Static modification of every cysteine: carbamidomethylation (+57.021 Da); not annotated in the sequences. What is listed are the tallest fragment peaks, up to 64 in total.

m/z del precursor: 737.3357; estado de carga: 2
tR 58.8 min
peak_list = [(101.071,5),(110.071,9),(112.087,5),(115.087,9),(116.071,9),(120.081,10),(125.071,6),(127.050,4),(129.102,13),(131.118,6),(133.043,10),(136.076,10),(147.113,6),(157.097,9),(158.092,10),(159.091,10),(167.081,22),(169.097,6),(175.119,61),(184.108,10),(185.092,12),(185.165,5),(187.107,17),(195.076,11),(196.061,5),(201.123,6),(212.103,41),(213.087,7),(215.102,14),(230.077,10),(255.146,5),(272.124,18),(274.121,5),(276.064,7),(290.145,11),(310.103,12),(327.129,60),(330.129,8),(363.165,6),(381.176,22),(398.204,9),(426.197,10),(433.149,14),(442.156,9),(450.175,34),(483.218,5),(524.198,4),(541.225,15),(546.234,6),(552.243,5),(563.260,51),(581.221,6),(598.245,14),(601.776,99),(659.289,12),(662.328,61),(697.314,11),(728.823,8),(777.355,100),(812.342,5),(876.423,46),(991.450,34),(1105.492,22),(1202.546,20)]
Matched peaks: 175.119 = y1; 290.145 = y2; 450.175 = y3; 563.260 = y4; 662.328 = y5; 777.355 = y6; 876.423 = y7; 991.450 = y8; 1105.492 = y9; 1202.546 = y10; 601.776 = y10^2+; 659.289 = y11^2+; 157.097 = b2; 272.124 = b3; 483.218 = b5; 598.245 = b6; 697.314 = b7; 812.342 = b8; 158.092 = y1-NH3; 433.149 = y3-NH3; 546.234 = y4-NH3; 581.221 = b6-NH3; 129.102 = a2; 728.823 = precursor-NH3^2+; 184.108 = internal PN-CO; 185.092 = internal DP-CO; 187.107 = internal DV-CO; 212.103 = internal PN; 213.087 = internal DP; 215.102 = internal DV; 230.077 = internal ND; 274.121 = internal LC; 276.064 = internal CD; 327.129 = internal DPN; 330.129 = internal DVD; 426.197 = internal PNDV; 442.156 = internal DPND; 541.225 = internal PNDVD; 112.087 = immonium R-NH3; 133.043 = immonium C(cam)
Candidates: {"VGDPNDVDVLCDR": "almost certain, 99%"}
Modified residues: only the fixed ones; Chemical formula: C59H96N18O24S; Calculated monoisotopic mass: 1472.6566 Da; Mass error: +0.2 ppm; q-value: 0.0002; Precursor neutral mass: 1472.657 Da; Order not shown by the fragments: V1-G2

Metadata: Sample: Brugia malayi. Recorded for this sample: material: microfilariae; time: microfilariae; treatment: PNGase F deglycosylation in 18O water; extract: total tryptic peptides (no enrichment). enzyme=trypsin. Spectra were acquired by HCD fragmentation; the instrument was Q Exactive.